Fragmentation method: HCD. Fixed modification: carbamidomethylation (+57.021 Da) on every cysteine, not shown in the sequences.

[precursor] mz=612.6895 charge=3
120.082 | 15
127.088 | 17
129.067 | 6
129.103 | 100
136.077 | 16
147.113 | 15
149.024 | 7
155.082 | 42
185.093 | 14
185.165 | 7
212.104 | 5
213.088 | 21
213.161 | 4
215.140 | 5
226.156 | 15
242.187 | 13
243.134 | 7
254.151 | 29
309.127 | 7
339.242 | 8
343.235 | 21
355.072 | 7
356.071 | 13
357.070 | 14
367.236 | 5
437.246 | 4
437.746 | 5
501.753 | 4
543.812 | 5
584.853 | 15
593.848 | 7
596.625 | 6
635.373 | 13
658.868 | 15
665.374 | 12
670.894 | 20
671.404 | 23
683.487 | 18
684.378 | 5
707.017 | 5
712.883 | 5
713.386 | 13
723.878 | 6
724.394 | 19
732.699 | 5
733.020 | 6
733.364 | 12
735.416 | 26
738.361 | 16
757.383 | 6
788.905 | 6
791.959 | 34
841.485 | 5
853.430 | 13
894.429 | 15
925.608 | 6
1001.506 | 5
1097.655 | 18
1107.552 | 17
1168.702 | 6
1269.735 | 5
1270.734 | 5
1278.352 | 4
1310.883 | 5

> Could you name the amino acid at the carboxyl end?
K, that is, lysine.

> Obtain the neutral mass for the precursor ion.
1835.047 Da [(m/z − 1.00728) × 3].

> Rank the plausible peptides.
(carb)-PILEATAGDELVKLPVK
Estimated probability: 99%

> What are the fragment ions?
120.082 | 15 n/a
127.088 | 17 n/a
129.067 | 6 n/a
129.103 | 100 y1-H2O+
136.077 | 16 n/a
147.113 | 15 y1+
149.024 | 7 n/a
155.082 | 42 n/a
185.093 | 14 n/a
185.165 | 7 n/a
212.104 | 5 n/a
213.088 | 21 n/a
213.161 | 4 n/a
215.140 | 5 n/a
226.156 | 15 a2+
242.187 | 13 n/a
243.134 | 7 n/a
254.151 | 29 b2+
309.127 | 7 n/a
339.242 | 8 a3+
343.235 | 21 y3+
355.072 | 7 n/a
356.071 | 13 n/a
357.070 | 14 n/a
367.236 | 5 b3+
437.246 | 4 n/a
437.746 | 5 n/a
501.753 | 4 n/a
543.812 | 5 n/a
584.853 | 15 y11++
593.848 | 7 n/a
596.625 | 6 n/a
635.373 | 13 y12++
658.868 | 15 n/a
665.374 | 12 n/a
670.894 | 20 y13++
671.404 | 23 n/a
683.487 | 18 y6+
684.378 | 5 n/a
707.017 | 5 n/a
712.883 | 5 n/a
713.386 | 13 n/a
723.878 | 6 n/a
724.394 | 19 n/a
732.699 | 5 n/a
733.020 | 6 n/a
733.364 | 12 n/a
735.416 | 26 y14++
738.361 | 16 n/a
757.383 | 6 n/a
788.905 | 6 n/a
791.959 | 34 y15++
841.485 | 5 n/a
853.430 | 13 n/a
894.429 | 15 n/a
925.608 | 6 y8+
1001.506 | 5 n/a
1097.655 | 18 y10+
1107.552 | 17 n/a
1168.702 | 6 y11+
1269.735 | 5 y12+
1270.734 | 5 y12+ iso1
1278.352 | 4 n/a
1310.883 | 5 n/a

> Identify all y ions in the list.
y1, y3, y6, y8, y10, y11, y12, y13, y14 and y15.

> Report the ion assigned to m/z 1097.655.
The peak at m/z 1097.655 belongs to y10+, i.e. the last 10 residues (GDELVKLPVK), charge 1+.

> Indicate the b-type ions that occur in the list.
b2 and b3.